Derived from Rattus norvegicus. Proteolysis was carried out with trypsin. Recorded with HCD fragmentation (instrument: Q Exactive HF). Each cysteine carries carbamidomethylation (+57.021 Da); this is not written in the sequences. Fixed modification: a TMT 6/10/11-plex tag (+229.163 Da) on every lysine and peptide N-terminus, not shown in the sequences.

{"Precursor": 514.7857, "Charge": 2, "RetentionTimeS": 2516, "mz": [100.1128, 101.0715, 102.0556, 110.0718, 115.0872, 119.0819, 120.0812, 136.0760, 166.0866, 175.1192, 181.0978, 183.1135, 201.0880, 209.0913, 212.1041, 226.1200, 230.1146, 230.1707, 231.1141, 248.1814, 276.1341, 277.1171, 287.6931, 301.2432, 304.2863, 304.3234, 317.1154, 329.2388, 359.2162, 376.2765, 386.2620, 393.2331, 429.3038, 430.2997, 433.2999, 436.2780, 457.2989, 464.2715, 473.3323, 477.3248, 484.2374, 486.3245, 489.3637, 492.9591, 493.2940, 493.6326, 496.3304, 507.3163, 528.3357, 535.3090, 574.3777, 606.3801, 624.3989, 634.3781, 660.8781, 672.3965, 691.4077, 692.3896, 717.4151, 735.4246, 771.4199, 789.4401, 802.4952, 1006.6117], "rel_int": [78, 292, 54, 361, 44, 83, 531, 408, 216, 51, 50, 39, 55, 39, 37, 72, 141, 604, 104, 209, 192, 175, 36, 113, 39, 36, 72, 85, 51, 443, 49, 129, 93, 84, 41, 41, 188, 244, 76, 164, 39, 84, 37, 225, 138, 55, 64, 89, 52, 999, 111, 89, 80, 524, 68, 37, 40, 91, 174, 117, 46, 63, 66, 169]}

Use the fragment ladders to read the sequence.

The precursor ion at m/z 514.7857 carries charge 2+, so its neutral mass is 1027.557 Da.

The b ladder begins at 1.007 (a proton) and is read from the N-terminus:
b1 393.2331: +392.2258 = Y with the terminal +229.16
b2 464.2715: +71.0384 = A
b3 535.3090: +71.0375 = A
b4 634.3781: +99.0691 = V
b5 735.4246: +101.0465 = T
(MH+ - H2O) less the final b ion: 275.13 = a gap that could be F + Q

The steps fix YAAVT[275.13 Da], where a mass stands for residues that they leave open.

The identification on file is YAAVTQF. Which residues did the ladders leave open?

QF weighs 275.127, for the gap of 275.13.
Its calculated mass is 1027.554 Da, and the precursor gives 1027.557.

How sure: confident
Assigned peaks:
imm(Q): 101.0715
imm(F): 120.0812
imm(Y): 136.0760
y1: 166.0866
whole tag: 230.1707
y2-H2O: 276.1341
y2-NH3: 277.1171
b1: 393.2331
a2: 436.2780
b2: 464.2715
a3: 507.3163
b3: 535.3090
a4: 606.3801
b4: 634.3781
b5-H2O: 717.4151
b5: 735.4246